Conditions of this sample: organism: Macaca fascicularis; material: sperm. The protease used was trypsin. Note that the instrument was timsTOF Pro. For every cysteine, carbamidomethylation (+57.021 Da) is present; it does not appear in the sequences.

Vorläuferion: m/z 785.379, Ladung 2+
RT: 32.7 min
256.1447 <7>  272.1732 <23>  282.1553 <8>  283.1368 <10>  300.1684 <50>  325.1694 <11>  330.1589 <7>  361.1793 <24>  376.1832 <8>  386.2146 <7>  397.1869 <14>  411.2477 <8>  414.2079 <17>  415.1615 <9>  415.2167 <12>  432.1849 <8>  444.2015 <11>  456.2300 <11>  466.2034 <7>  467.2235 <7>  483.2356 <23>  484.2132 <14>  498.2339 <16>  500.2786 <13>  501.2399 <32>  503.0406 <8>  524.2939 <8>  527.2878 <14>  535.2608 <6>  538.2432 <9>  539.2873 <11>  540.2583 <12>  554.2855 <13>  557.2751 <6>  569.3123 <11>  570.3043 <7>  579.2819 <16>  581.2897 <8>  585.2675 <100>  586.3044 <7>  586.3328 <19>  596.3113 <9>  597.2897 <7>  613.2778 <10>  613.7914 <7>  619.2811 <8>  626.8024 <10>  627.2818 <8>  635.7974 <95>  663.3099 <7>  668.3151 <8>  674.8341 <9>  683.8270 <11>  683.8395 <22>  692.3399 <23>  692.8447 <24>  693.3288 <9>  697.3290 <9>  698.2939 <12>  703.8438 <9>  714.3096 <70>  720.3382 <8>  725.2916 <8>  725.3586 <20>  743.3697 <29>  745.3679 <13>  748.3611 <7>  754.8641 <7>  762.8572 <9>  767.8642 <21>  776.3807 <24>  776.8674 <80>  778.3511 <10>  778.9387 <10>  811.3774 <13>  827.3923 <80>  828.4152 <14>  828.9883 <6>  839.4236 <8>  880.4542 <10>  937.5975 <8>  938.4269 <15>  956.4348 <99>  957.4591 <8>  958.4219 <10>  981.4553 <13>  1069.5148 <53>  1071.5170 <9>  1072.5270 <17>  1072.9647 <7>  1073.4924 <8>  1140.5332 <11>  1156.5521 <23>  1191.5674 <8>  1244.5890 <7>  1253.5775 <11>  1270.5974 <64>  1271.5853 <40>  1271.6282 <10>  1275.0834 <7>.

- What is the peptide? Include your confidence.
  {"WLNSLELESHADR": "99%"}

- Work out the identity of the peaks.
  585.27 = y5; 956.43 = y8; 635.80 = y11^2+; 827.39 = y7; 776.87 = precursor-17^2+; 714.31 = y6; 1270.60 = y11; 1069.51 = y9; 300.17 = b2; 501.24 = b4; 743.37 = b6; 361.18 = y3; 692.84 = y12^2+ M+1; 776.38 = precursor-18^2+; 272.17 = a2; 692.34 = y12^2+; 1156.55 = y10; 483.24 = b4-18; 725.36 = b6-18; 1072.53 = b9; 414.21 = b3; 498.23 = y4; 938.43 = y8-18; 484.21 = b4-17; 397.19 = b3-17; 444.20 = internal NSLE; 683.83 = y12-17^2+; 596.31 = b5-18; 1191.57 = b10-18; 282.16 = b2-18; 839.42 = b7-17; 627.28 = y11-17^2+; 386.21 = a3; 467.22 = internal LESH; 535.26 = y9^2+